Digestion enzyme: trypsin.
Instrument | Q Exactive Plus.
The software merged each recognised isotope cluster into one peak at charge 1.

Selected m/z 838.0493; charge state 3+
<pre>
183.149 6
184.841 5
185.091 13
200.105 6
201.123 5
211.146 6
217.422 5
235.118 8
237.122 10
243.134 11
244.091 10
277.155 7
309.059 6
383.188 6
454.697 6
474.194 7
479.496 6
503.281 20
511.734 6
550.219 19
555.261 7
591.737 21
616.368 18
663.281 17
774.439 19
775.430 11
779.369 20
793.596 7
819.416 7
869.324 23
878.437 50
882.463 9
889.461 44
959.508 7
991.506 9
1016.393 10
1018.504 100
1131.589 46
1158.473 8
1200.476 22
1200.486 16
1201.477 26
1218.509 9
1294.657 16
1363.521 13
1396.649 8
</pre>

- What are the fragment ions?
  503.281 -> y4; 616.368 -> y5 +L; 774.439 -> y7 +SA; 889.461 -> y8 +D; 1018.504 -> y9 +E; 1131.589 -> y10 +I; 1294.657 -> y11 +Y; 235.118 -> b2 +HP; 869.324 -> b7; 1016.393 -> b8 +F; 550.219 -> b4-H2O; 1200.476 -> b10-H2O; 243.134 -> internal IE; 244.091 -> internal NE; 277.155 -> internal YI; 1201.477 -> b10-H2O M+1

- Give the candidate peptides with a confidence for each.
  HPWM(ox)DEGFTTYIEDSALNELK
Match probability: 0.95
Not ruled out: none

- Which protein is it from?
  Peptidase family M1 (SAMN05444388_101750, A0A1M5H924), residues 398 to 418; number of other genes with the same peptide: 1.

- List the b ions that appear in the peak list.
  b2, b7 and b8.

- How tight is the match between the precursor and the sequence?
  Calc. m/z 838.0494, error -0.1 ppm.